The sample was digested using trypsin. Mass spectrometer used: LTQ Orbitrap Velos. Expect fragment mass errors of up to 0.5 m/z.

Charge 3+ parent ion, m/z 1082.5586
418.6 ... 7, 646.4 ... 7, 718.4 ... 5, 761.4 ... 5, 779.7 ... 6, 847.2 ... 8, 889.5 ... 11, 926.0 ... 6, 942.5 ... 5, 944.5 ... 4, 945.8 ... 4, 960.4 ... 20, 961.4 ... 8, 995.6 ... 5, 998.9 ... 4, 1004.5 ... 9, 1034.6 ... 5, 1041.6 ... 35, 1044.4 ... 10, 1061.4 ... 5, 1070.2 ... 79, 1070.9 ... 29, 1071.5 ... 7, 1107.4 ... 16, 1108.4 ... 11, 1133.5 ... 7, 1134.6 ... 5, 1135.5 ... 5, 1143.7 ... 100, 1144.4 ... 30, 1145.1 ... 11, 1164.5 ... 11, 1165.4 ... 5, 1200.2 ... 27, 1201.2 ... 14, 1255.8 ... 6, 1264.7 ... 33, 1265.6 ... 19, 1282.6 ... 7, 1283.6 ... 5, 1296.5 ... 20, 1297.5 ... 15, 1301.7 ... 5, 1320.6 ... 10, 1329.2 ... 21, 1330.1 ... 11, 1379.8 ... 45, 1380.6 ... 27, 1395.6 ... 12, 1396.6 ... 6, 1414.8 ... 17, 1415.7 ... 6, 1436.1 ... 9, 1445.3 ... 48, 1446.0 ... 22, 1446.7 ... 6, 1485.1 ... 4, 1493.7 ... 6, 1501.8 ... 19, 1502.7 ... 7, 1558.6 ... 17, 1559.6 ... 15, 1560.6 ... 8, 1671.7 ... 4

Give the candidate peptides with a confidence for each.
DKIMTEEIFGPVLTIYVYEDKDLDSALK, 0.99

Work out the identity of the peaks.
646.4 -> y6, 718.4 -> b6, 761.4 -> y7, 847.2 -> b7, 889.5 -> y8, 926.0 -> b16^2, 960.4 -> b8, 961.4 -> b8 13C, 1004.5 -> y9, 1041.6 -> y18^2, 1044.4 -> y27^3, 1070.2 -> y19^2, 1107.4 -> b9, 1108.4 -> b9 13C, 1133.5 -> y10, 1143.7 -> y20^2, 1164.5 -> b10, 1165.4 -> b10 13C, 1200.2 -> y21^2, 1264.7 -> y22^2, 1296.5 -> y11, 1297.5 -> y11 13C, 1320.6 -> y23-NH3^2 or y23-H2O^2, 1329.2 -> y23^2, 1379.8 -> y24^2, 1395.6 -> y12, 1396.6 -> y12 13C, 1414.8 -> b24^2, 1436.1 -> y25-H2O^2, 1445.3 -> y25^2, 1493.7 -> b26^2, 1501.8 -> y26^2, 1558.6 -> y13, 1559.6 -> y13 13C, 1671.7 -> y14

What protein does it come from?
Multifunctional fusion protein (BEMITA_LOCUS764, A0A7S5HGP2), residues 445 to 472.